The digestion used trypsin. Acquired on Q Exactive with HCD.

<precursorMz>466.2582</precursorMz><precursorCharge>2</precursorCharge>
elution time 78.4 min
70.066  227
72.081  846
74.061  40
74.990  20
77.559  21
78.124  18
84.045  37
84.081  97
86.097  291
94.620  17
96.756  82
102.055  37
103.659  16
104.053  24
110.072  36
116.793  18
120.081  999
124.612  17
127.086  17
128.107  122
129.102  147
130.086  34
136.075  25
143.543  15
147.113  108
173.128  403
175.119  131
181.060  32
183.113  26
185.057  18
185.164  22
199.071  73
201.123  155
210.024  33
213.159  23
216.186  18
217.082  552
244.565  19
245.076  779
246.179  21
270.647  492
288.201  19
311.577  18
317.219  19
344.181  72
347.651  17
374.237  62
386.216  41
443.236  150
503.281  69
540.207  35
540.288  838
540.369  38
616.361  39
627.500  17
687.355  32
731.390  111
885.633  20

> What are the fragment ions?
| m/z | ion |
|---|---|
| 147.113 | y1 +K |
| 246.179 | y2 +V |
| 317.219 | y3 +A |
| 374.237 | y4 +G |
| 503.281 | y5 +E |
| 616.361 | y6 +L |
| 731.390 | y7 +D |
| 201.123 | b2 +VT |
| 129.102 | y1-H2O |
| 130.086 | y1-NH3 |
| 183.113 | b2-H2O |
| 173.128 | a2 |
| 72.081 | imm. V |
| 74.061 | imm. T |
| 84.045 | imm. E-H2O |
| 84.081 | imm. K-NH3 |
| 86.097 | imm. L/I |
| 102.055 | imm. E |

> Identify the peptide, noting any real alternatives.
VTDLEGAVK, probability 0.99
Probably co-isolated: DEFPGPNR (2+, m/z 466.22): y1 175.119, b2 245.076, y3 386.216, y4 443.236, y5 540.288, y6 687.355